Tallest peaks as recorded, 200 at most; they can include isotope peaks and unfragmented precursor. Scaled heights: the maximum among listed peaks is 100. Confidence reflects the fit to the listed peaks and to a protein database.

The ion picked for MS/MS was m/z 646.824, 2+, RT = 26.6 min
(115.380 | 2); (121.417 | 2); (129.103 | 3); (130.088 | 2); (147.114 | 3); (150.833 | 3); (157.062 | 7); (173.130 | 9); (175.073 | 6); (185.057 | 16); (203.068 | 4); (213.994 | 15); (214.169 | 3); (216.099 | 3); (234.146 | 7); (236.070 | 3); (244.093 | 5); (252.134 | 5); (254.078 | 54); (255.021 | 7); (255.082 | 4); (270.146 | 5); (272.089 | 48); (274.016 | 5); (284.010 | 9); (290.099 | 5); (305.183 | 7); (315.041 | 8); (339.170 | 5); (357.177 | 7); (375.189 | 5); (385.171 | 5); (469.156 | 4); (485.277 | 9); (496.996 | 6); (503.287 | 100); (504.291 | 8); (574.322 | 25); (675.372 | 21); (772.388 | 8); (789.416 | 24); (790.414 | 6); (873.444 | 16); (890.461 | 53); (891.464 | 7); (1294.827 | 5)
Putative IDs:
1) DSSLTNTAPTASK	99%
Mods: none
Formula: C52H89N15O23
Monoisotopic mass: 1291.6256 Da
Share of listed intensity explained: 72%
From protein: Rho GTPase-activating protein 17 (ARHGAP17, Q68EM7)
Residues: 823-835
Neutral mass: 1291.633 Da
Order not shown by the fragments: D1-S2, P9-T10
Annotation:
y1-H2O 129.103
y1-NH3 130.088
y1 147.114
a2 175.073
b2-H2O 185.057
b2 203.068
int TN 216.099
y2 234.146
int TAP-H2O 252.134
int TAP 270.146
b3-H2O 272.089
b3 290.099
y3 305.183
int PTAS 357.177
b4-H2O 385.171
y5-H2O 485.277
y5 503.287
y5 iso1 504.291
y6 574.322
y7 675.372
y8-NH3 772.388
y8 789.416
y8 iso1 790.414
y9-NH3 873.444
y9 890.461
y9 iso1 891.464

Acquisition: The sample originates from Homo sapiens. Fragment ions were generated by HCD.